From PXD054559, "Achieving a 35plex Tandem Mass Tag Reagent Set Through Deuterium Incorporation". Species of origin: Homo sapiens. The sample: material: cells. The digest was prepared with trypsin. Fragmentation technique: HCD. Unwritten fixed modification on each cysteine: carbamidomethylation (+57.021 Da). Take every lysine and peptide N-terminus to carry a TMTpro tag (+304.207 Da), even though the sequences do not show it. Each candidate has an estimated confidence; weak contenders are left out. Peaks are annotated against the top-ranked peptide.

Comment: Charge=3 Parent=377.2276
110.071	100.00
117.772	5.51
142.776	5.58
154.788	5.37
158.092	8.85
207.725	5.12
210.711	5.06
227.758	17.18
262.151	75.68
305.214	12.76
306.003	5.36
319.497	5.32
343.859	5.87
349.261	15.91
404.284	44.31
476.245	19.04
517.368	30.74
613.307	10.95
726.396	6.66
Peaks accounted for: y2 (262.151); y4 (476.245); y5 (613.307); y6 (726.396); b1 (404.284); b2 (517.368); y1-NH3 (158.092); Imm-H (110.071); whole tag (305.214)
Interpretation: VLHVDSR (confidence 0.98)
Monoisotopic mass: 1128.6576 Da
Explained intensity: 80%
Species: Homo sapiens
Stretches of unproven order: V4-D5, S6-R7